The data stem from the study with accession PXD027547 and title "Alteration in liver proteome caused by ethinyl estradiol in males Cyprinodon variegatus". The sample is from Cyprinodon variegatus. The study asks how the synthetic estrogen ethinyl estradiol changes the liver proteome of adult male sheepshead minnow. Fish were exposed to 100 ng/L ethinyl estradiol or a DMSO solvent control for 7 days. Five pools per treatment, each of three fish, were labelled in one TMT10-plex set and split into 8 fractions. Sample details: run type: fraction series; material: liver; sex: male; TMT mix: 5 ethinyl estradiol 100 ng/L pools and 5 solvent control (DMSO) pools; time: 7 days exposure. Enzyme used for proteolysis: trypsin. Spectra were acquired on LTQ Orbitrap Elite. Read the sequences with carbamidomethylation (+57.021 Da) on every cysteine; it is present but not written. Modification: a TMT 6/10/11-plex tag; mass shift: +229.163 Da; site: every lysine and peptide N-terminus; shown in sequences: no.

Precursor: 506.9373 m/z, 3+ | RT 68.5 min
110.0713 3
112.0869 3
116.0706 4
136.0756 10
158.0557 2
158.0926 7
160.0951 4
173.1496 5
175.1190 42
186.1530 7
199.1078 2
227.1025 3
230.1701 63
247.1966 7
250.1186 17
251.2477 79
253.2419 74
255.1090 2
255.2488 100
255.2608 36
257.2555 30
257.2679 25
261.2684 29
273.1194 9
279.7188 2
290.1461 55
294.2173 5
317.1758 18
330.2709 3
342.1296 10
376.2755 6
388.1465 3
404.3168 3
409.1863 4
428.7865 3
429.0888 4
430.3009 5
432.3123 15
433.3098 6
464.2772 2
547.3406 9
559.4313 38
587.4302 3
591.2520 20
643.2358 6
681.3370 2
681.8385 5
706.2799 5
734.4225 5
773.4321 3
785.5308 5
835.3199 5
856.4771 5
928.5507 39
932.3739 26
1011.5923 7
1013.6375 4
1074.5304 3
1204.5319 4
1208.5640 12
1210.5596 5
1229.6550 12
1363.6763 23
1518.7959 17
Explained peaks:
175.12 → y1+ +R
290.15 → y2+ +D
591.25 → y4+ +WD
706.28 → y5+ +D
835.32 → y6+ +E
932.37 → y7+ +P
587.43 → b1+ +K
294.22 → b1++
928.55 → b4+ +PED
1229.66 → b6+ +WD
158.09 → y1-NH3+
273.12 → y2-NH3+
388.15 → y3-NH3+
559.43 → a1+
785.53 → a3+
1518.80 → precursor+
342.13 → internal PED
643.24 → internal PEDWD
112.09 → immonium R-NH3
230.17 → whole tag
Call: KPEDWDDR
Estimated confidence: high
Mods: only the fixed ones; Chemical formula: C61[13C]8H105N15[15N]2O21; Calculated mass: 1517.7880 Da; Precursor mass error: +1.4 ppm; Matched intensity: 38%; Cleavages seen: 6 of 7; Precursor neutral mass: 1517.790 Da